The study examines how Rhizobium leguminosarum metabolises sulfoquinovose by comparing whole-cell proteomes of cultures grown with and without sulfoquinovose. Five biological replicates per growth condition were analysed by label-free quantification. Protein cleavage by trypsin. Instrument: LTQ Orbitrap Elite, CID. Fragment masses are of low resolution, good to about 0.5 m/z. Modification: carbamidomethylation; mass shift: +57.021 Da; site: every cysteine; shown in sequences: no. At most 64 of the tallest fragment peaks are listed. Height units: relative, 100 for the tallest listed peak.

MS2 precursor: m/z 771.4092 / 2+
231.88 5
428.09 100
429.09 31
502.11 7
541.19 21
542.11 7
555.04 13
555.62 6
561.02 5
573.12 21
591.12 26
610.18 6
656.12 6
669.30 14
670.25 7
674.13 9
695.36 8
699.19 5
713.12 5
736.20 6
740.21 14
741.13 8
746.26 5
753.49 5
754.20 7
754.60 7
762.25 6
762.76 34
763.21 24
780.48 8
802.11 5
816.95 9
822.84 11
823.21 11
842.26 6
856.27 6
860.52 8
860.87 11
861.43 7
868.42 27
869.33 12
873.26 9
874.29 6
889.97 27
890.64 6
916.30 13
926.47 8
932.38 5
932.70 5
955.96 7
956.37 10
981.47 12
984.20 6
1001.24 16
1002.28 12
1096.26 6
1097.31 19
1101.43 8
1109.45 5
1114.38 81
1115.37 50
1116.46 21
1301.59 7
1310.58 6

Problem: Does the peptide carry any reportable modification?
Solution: No, none.

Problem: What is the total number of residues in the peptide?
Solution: 14 residues.

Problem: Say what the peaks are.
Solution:
| m/z | ion |
|---|---|
| 231.88 | y2 |
| 428.09 | y4 |
| 541.19 | y5 |
| 669.30 | y6 |
| 740.21 | y7 |
| 868.42 | y8 |
| 981.47 | y9 |
| 1109.45 | y10 |
| 555.04 | y10^2 |
| 561.02 | b5 |
| 674.13 | b6 |
| 802.11 | b7 |
| 873.26 | b8 |
| 1001.24 | b9 |
| 1114.38 | b10 |
| 1310.58 | b12 |
| 656.12 | b6-H2O |
| 856.27 | b8-NH3 |
| 984.20 | b9-NH3 |
| 1097.31 | b10-NH3 |
| 762.25 | precursor-H2O^2 |
| 763.21 | precursor-NH3^2 |
| 429.09 | y4 M+1 |
| 542.11 | y5 M+1 |
| 741.13 | y7 M+1 |
| 869.33 | y8 M+1 |
| 874.29 | b8 M+1 |
| 1002.28 | b9 M+1 |
| 1115.37 | b10 M+1 |

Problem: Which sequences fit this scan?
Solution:
- AMTEQIQAQIPVGR [very strong, 99%]

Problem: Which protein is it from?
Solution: Short-chain dehydrogenase (A4U53_10770, A0A179C011, Rhizobium leguminosarum), residues 200 to 213; number of other genes with the same peptide: 2.

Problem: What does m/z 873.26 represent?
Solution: The ion observed at m/z 873.26 is b8. It represents the first 8 residues (AMTEQIQA), charge 1+.

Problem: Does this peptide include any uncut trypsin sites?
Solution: Missed sites: 0.